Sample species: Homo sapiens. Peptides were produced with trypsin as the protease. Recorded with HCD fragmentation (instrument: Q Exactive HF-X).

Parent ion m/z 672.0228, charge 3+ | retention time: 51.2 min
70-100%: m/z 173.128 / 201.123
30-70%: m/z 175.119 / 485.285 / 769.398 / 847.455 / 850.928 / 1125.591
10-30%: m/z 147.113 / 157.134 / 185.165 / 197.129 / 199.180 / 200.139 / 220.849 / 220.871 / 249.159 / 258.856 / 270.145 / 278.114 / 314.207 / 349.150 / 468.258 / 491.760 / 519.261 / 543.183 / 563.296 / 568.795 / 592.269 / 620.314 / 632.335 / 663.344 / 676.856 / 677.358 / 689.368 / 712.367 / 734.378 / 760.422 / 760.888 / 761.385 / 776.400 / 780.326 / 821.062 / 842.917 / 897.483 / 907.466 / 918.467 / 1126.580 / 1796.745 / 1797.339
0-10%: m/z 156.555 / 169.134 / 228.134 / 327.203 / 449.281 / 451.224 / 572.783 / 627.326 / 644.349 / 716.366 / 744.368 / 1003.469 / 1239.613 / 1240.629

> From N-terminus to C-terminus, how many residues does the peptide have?
Peptide length = 17 residues.

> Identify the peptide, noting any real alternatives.
1. SLIYNALNPMHKEISQR - almost certain

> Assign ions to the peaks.
a2 at 173.128; y1 at 175.119; internal LN-CO at 200.139; b2 at 201.123; internal LN at 228.134; internal YN at 278.114; b3 at 314.207; internal YNA at 349.150; y4-H2O at 485.285; y9^2 at 563.296; y10^2 at 620.314; y5 at 632.335; b6-H2O at 644.349; y11^2 at 676.856; y11^2+i at 677.358; y12^2 at 712.367; y6 at 760.422; y13-NH3^2 at 760.888; y13-NH3^2+i at 761.385; y13^2 at 769.398; b15-H2O^2 at 847.455; y14^2 at 850.928; y7 at 897.483; y15^2 at 907.466; y9 at 1125.591; y10 at 1239.613

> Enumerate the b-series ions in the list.
b2 and b3.

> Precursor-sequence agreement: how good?
Taking 672.0228 as the calculated m/z, the error equals 0.0 ppm.